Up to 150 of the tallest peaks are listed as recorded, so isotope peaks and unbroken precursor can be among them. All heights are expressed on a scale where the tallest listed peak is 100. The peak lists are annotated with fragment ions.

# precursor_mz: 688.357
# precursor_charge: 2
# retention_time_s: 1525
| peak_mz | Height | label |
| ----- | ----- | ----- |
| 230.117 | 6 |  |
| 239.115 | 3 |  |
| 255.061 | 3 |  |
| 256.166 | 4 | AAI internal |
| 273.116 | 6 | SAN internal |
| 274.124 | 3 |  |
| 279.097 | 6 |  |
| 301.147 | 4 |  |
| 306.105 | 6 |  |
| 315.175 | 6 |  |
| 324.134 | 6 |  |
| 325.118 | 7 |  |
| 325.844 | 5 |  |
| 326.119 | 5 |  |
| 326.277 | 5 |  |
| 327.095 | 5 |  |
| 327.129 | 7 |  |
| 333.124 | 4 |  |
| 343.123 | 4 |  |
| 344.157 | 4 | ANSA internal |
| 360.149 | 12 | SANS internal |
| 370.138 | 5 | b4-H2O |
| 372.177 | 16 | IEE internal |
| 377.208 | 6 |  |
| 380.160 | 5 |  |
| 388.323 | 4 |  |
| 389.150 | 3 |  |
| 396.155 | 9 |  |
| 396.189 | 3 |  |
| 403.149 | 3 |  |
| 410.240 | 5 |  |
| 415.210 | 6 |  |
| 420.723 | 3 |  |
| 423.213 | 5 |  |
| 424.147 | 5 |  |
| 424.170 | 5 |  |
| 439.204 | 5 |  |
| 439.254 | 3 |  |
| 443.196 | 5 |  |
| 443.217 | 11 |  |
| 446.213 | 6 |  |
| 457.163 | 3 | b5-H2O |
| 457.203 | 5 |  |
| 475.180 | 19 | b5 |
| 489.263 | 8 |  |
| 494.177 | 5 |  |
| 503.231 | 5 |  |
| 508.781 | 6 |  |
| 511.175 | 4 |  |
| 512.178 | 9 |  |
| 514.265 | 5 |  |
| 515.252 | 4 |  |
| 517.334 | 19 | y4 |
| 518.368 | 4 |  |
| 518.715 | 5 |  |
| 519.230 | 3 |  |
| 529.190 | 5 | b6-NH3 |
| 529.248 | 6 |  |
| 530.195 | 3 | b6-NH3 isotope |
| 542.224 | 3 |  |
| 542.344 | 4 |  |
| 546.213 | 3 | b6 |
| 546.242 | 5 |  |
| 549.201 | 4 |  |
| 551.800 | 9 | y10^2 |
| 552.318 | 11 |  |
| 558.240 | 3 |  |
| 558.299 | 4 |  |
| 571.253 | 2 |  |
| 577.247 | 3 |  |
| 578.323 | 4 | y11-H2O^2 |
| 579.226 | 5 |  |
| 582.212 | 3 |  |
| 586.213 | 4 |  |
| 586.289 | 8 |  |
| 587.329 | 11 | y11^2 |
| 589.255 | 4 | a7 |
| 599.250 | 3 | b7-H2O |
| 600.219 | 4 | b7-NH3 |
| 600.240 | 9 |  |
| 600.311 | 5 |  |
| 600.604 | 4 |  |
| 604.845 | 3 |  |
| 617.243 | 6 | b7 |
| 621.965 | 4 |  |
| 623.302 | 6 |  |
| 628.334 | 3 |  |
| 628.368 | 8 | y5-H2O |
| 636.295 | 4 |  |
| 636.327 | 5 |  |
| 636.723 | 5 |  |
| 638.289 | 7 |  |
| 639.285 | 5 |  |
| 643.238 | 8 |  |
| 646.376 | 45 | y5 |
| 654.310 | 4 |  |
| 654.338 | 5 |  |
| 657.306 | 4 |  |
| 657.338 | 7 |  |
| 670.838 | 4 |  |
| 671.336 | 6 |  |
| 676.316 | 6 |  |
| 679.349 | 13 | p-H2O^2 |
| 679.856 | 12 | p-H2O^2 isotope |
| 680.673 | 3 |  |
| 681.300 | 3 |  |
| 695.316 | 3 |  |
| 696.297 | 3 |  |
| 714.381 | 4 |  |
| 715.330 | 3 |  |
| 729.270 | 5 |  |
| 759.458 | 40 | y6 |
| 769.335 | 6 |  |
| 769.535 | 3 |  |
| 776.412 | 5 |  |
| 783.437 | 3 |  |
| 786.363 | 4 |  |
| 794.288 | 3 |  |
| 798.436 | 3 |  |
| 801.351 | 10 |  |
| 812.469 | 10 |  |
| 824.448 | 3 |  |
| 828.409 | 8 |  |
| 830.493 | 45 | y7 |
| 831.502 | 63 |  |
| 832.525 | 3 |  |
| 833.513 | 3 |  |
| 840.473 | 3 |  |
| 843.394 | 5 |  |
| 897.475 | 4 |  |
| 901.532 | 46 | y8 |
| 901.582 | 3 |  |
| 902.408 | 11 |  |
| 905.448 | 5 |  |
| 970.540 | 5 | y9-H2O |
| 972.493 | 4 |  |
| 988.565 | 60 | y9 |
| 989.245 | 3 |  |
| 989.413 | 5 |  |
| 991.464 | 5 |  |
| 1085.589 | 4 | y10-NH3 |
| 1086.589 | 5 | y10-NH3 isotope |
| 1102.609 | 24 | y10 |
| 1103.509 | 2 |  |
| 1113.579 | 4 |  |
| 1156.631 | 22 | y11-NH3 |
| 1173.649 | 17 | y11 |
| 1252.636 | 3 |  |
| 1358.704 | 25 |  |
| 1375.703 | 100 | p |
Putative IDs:
1) DSANSAAIEELKK (prob. 99%)
PTMs: none
Formula: C57H98N16O23
Theoretical neutral mass: 1374.6991 Da
Explained intensity: 48%
Cleavages seen: 8 of 12
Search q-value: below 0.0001

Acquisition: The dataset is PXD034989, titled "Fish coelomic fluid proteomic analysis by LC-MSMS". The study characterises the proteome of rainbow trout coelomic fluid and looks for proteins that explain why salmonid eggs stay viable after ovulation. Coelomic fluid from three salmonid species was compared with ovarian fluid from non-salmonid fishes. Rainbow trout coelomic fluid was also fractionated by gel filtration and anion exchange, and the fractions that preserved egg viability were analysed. Enzyme used for proteolysis: trypsin. Recorded on timsTOF Pro.